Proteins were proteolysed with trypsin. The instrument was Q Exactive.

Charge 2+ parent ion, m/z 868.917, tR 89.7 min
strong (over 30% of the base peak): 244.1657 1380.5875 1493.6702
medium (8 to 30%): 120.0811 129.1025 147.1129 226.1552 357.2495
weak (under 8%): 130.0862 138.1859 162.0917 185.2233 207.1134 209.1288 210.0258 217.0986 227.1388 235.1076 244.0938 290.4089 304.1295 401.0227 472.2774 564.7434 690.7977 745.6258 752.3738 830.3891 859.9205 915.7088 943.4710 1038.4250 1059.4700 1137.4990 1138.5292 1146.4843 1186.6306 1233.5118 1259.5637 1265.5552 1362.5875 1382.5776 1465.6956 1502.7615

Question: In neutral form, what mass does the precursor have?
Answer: Evaluating 2 × (m/z − 1.00728) gives 1735.819 Da.

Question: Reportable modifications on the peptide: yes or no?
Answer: No, none to report.

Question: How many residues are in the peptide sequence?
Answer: Number of residues: 16.

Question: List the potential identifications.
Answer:
* FSSGGDAMREVQDIPK | 99%

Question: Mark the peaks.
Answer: y1 at 147.1129 | y2 at 244.1657 | y3 at 357.2495 | y4 at 472.2774 | y10 at 1186.6306 | b2 at 235.1076 | b10 at 1038.4250 | b11 at 1137.4990 | b12 at 1265.5552 | b13 at 1380.5875 | b13^2 at 690.7977 | b14 at 1493.6702 | y1-18 at 129.1025 | y1-17 at 130.0862 | y2-18 at 226.1552 | y2-17 at 227.1388 | b2-18 at 217.0986 | b3-18 at 304.1295 | b13-18 at 1362.5875 | a2 at 207.1134 | precursor-18^2 at 859.9205 | QD internal at 244.0938 | imm(F) at 120.0811

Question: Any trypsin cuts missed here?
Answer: 1, located after R9.

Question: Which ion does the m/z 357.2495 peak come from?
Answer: The peak at m/z 357.2495 is assigned to y3, which represents the last 3 residues (IPK), charge 1+.

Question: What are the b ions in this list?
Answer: b2, b10, b11, b12, b13 and b14.